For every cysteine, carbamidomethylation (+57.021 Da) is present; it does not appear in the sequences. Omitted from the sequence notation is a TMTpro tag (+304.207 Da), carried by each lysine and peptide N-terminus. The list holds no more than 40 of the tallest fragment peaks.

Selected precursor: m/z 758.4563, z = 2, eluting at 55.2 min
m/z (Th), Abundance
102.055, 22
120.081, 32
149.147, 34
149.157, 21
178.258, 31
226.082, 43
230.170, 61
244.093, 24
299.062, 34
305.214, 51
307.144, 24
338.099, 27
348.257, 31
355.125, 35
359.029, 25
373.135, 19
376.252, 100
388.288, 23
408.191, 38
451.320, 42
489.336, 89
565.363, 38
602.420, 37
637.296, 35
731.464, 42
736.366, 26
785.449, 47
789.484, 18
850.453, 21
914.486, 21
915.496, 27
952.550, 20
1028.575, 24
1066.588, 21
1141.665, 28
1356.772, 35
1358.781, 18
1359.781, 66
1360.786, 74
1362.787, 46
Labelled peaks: 451.320 [y1], 565.363 [y2], 785.449 [y4], 914.486 [y5], 376.252 [b1], 489.336 [b2], 602.420 [b3], 731.464 [b4], 348.257 [a1], 102.055 [imm E], 305.214 [whole tag]
Proposed sequence: ALLEGYNK (confidence 99%)
Mods: only the fixed ones | Monoisotopic mass: 1514.8954 Da | Intensity explained: 36% | Bond coverage: 6 of 7 | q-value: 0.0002 | Protein: Dynactin subunit 3 (Dctn3, Q9Z0Y1) | Species: Mus musculus | Observed mass: 1514.898 Da

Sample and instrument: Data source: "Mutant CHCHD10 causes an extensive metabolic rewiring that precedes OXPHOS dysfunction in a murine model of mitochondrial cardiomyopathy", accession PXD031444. Source organism: Mus musculus. The sample: material: heart. Digested with trypsin. Tandem mass spectra were obtained on Orbitrap Fusion Lumos by means of HCD fragmentation.